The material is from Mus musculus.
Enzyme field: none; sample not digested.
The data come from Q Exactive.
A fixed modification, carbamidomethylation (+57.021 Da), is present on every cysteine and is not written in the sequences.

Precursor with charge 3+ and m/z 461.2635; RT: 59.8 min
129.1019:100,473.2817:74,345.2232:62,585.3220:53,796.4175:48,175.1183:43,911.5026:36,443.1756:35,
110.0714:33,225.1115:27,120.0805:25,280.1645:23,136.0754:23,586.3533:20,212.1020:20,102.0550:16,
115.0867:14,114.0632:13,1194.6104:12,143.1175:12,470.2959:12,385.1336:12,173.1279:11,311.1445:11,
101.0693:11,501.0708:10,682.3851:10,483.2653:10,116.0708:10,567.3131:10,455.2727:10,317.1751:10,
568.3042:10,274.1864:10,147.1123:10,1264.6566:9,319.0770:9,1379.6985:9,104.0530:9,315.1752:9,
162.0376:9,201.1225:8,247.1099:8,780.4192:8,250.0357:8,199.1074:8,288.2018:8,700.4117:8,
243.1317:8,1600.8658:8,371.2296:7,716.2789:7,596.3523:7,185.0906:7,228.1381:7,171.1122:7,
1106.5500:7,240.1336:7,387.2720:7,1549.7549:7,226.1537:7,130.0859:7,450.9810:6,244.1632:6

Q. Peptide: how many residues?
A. It contains 12 residues.

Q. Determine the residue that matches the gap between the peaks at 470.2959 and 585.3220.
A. Gap: 115.0261 | Match: aspartate (D) | Residue mass: 115.0269

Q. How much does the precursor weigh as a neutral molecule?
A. Take the m/z, subtract 1.00728, multiply what remains by 3, and you get 1380.769 Da.

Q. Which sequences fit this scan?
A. KLEVDPNIQAVR
Match probability: 99%

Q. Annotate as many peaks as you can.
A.
  473.28 y4
  345.22 y3
  585.32 b5
  796.42 b7
  175.12 y1
  102.06 E immonium
  470.30 b4
  101.07 Q immonium
  567.31 b5-18
  455.27 y4-18
  274.19 y2
  700.41 y6
  371.23 b3

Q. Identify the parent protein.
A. Keratin, type II cytoskeletal 8 (Krt8, P11679), residues 83 to 94.

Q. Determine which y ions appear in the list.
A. y1, y2, y3, y4 and y6.